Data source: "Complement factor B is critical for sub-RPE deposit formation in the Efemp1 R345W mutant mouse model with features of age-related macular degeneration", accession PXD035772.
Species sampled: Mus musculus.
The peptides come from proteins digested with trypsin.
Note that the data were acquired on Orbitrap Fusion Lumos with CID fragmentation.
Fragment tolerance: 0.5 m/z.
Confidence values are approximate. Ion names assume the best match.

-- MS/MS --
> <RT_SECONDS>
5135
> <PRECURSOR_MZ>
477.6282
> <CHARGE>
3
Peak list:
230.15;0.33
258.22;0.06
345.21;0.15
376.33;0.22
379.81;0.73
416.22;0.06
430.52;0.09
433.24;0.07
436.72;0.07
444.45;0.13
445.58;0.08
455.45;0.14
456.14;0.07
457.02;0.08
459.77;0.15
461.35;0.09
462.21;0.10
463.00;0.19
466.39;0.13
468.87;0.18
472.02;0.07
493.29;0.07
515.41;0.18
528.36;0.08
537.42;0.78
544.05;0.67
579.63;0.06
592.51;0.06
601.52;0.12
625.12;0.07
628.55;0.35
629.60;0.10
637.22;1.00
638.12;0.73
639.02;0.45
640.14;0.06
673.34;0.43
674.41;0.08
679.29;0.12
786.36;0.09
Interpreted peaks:
376.33 y1
379.81 y4++
444.45 y5++
544.05 y7++
345.21 b1
416.22 b2
673.34 b4
786.36 b5
528.36 b7++
515.41 y2-NH3
674.41 b4 isotope
What it could be:
* (+229.16)-DAQELLRK(+229.16) [99%]
Elemental formula: C57[13C]8H113N15[15N]2O18
Calculated mass: 1429.8659 Da
Precursor error: -2.2 ppm
Bond coverage: 6 of 7
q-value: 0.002
Taxon: Mus musculus
Observed mass: 1429.863 Da
Order not shown by the fragments: L6-R7